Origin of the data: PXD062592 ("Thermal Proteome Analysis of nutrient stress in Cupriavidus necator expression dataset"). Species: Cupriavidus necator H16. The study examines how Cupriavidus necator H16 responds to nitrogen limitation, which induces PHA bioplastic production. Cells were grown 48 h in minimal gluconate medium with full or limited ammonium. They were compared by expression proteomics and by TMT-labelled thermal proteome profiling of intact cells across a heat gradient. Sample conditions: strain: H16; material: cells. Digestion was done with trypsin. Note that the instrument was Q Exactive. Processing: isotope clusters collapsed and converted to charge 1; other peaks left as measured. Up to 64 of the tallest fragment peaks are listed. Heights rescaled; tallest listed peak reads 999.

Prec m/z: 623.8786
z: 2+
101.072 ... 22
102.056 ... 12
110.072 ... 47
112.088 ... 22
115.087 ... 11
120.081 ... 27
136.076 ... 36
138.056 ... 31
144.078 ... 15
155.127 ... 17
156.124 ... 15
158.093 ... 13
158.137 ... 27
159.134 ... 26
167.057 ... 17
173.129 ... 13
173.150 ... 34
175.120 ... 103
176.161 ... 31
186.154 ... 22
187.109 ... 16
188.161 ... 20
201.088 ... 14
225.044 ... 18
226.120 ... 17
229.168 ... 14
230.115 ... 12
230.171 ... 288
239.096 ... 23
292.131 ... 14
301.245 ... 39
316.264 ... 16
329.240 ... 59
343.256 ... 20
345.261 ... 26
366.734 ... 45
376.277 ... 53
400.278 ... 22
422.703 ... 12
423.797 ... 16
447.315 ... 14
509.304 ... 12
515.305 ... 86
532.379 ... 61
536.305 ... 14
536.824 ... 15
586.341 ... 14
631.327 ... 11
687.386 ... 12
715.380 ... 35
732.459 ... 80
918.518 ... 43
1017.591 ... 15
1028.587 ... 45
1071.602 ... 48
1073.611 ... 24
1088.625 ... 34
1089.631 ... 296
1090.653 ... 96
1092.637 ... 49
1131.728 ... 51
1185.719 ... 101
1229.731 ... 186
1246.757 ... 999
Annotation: 175.120 [y1 +R]; 532.379 [y2 +K(+229.16)]; 732.459 [y4 +AE]; 366.734 [y4++]; 918.518 [y6 +AD]; 329.240 [b1 +(+229.16)-V]; 400.278 [b2 +A]; 515.305 [b3 +D]; 586.341 [b4 +A]; 715.380 [b5 +E]; 536.824 [b6++ +K(+229.16)]; 158.093 [y1-NH3]; 301.245 [a1]; 687.386 [a5]; 1246.757 [p]; 102.056 [immonium E]; 112.088 [immonium R-NH3]; 230.171 [tag ion]
Peptide: (+229.16)-VADAEK(+229.16)R
How sure: confident
Alternative assignments: nothing close
Formula: C48[13C]8H97N13[15N]2O16; Calculated mass: 1245.7447 Da; Mass error: -1.6 ppm; Share of listed intensity explained: 54%; Backbone bonds with an ion: 6 of 6; Observed mass: 1245.743 Da; Order not shown by the fragments: none